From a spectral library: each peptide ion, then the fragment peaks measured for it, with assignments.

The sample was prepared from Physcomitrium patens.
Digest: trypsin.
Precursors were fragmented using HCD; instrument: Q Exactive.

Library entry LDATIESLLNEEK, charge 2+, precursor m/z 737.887
100.1516[18]
103.0655[28]
105.6268[20]
110.0712[25]
120.0808[45]
120.3116[21]
136.0756[43]
139.8858[20]
149.1070[21]
155.0029[20]
155.4351[21]
171.1254[21]
185.1057[23]
187.1444[23]
201.1239[22] [a2]
229.0966[100]
229.1185[55] [b2]
231.1487[32]
245.1275[38]
263.1369[22]
276.1557[26] [y2]
300.1528[26] [b3]
329.0768[22]
329.1624[30]
356.0936[22]
375.1826[29]
383.1924[37] [b4-H2O]
401.2038[33] [b4]
519.2398[48] [y4]
543.7832[24]
723.8513[25]
824.9835[23]
832.4343[48] [y7]
953.2335[23]
961.4771[80] [y8]
962.5045[35]
1008.8945[24]
1074.5581[31] [y9]
1093.4878[33]
1246.6398[25] [y11]
ID confidence: 99%

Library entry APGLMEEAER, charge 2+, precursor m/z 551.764
101.0712[9]
102.0551[32] [immonium E]
103.9284[9]
104.0708[27]
114.0658[9]
120.0806[52]
121.0778[10]
122.0814[95]
133.0607[21]
136.0759[18]
137.0726[42]
141.1020[54] [a2]
143.1175[15]
155.0817[35]
169.0968[25] [b2]
175.1186[46] [y1]
183.1139[9]
187.0704[10]
191.1174[10]
197.1284[35]
199.1802[15]
201.1225[12]
204.0978[10]
213.0868[10]
215.1384[78]
219.1129[27]
223.0887[12]
225.1232[38]
226.1177[20] [b3]
229.1151[11]
242.1487[29]
243.1329[47]
246.1553[71]
259.1068[17]
268.1659[17] [PGL internal]
277.1279[10]
287.1016[49]
292.1279[9]
293.1126[35]
301.1333[31]
306.1427[16]
311.2079[29]
329.1277[21]
330.1790[21]
342.5046[11]
348.1907[10]
354.1631[25]
371.1923[11]
397.1937[14]
417.1425[15]
458.2343[27]
504.2421[14] [y4]
507.2358[12] [y9-H2O++]
516.2444[100] [y9++]
631.3513[15]
633.2800[32] [y5]
746.6297[11]
764.3238[65] [y6]
798.4515[10]
859.4503[12]
877.4028[26] [y7]
934.4280[85] [y8]
962.5002[18]
980.5154[40]
ID confidence: 99%

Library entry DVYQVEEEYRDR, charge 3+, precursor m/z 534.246
106.4348[6]
120.0809[25]
121.0770[8]
127.0864[10]
129.1024[19]
130.0865[7]
136.0755[70] [immonium Y]
142.0870[10]
147.1127[8]
161.0701[9]
166.8684[6]
175.1192[20] [y1]
181.0970[12]
185.1658[8]
187.1074[100] [a2]
189.0655[16]
203.9593[7]
215.1022[14] [b2]
215.1381[9]
221.1282[7]
280.6841[7]
292.1304[11] [YQ internal]
343.1187[13]
359.1967[9]
361.1281[13]
376.3651[7]
390.5683[8]
409.9164[7]
434.1998[10] [y6++]
498.7249[21] [y7++]
520.7946[7]
548.2543[40] [y8++]
587.7464[8]
588.3572[31]
589.3549[83]
594.7652[11]
603.7695[31] [y9-NH3++]
612.2866[25] [y9++]
689.4273[8]
693.8193[69] [y10++]
764.0074[8]
788.3530[8]
819.3658[9]
1538.8654[9]
ID confidence: 99%

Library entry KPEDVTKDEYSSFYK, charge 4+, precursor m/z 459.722
107.0493[7]
119.0493[7]
120.0808[35] [immonium F]
121.0778[22]
129.1021[25] [y1-H2O]
130.0860[8] [y1-NH3]
136.0756[100] [immonium Y]
137.0715[6]
143.1179[16]
145.1123[5]
147.1129[17] [y1]
171.1123[9]
175.1190[31]
177.1021[5]
182.0446[12]
185.1281[7]
185.1643[12]
198.0873[7]
199.0709[5]
205.0966[9]
207.1129[5]
213.1594[23]
216.0985[20]
226.1552[7] [b2]
228.1337[10]
230.1515[7]
231.1493[7]
235.1085[5]
243.1335[5]
244.1653[14]
245.1856[8]
246.0417[5]
246.1331[10]
247.1277[23]
249.1595[6]
250.1594[7]
256.1641[5]
263.0690[10]
283.1436[7]
300.2102[10]
301.1862[14]
310.1765[21] [y2]
311.1742[7]
328.2051[4]
329.1819[10]
330.1429[7]
425.1989[9]
427.7346[6]
443.2253[9]
457.2449[12] [y3]
470.2232[7] [b4]
501.2266[6]
507.7561[5]
521.7565[12] [b9++]
544.2745[13] [y4]
545.2856[5]
589.2930[7]
607.2946[5]
615.3118[7]
627.3133[5]
631.3101[7] [y5]
642.3583[5]
656.3970[9]
747.4097[6]
ID confidence: 99%